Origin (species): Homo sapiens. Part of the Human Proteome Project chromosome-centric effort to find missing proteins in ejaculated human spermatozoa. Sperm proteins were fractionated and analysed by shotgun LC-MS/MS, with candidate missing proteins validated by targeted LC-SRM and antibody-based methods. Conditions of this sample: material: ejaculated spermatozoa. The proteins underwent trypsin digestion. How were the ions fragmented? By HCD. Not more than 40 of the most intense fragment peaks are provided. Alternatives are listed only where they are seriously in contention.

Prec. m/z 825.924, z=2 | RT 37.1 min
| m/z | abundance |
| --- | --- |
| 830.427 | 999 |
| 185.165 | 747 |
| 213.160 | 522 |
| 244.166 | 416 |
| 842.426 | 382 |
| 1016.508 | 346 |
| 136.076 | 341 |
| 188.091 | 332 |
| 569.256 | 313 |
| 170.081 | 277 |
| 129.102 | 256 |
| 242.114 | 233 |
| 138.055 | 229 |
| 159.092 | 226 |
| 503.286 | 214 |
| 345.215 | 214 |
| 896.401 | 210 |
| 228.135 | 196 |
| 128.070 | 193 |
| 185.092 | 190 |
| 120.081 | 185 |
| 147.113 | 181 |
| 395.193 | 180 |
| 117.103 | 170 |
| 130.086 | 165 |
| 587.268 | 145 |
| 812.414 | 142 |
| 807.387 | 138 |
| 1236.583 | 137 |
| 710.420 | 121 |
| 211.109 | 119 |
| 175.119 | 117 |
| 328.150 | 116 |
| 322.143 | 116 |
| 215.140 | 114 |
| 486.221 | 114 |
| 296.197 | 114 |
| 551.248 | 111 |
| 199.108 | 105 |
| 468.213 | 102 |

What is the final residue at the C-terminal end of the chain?
Residue: lysine (K).

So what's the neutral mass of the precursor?
That works out to 1649.833 Da: (m/z − 1.00728) × 2.

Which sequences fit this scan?
VLTTGYWPTQ[Deamidated]SATPK
Posterior probability: 99%

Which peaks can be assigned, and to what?
147.11 = y1, 244.17 = y2, 345.22 = y3, 503.29 = y5, 830.43 = y8, 1016.51 = y9, 1236.58 = y11, 213.16 = b2, 129.10 = y1-H2O, 130.09 = y1-NH3, 812.41 = y8-H2O, 296.20 = b3-H2O, 185.17 = a2, 199.11 = PT internal, 215.14 = LT internal, 322.14 = TGY internal, 328.15 = PTQ[Deamidated] internal, 486.22 = PTQ[Deamidated]SA internal, 587.27 = PTQ[Deamidated]SAT internal, 136.08 = immonium Y, 159.09 = immonium W

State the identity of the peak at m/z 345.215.
Identity of m/z 345.215: y3 - the last 3 residues (TPK), charge 1+.

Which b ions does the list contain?
b2.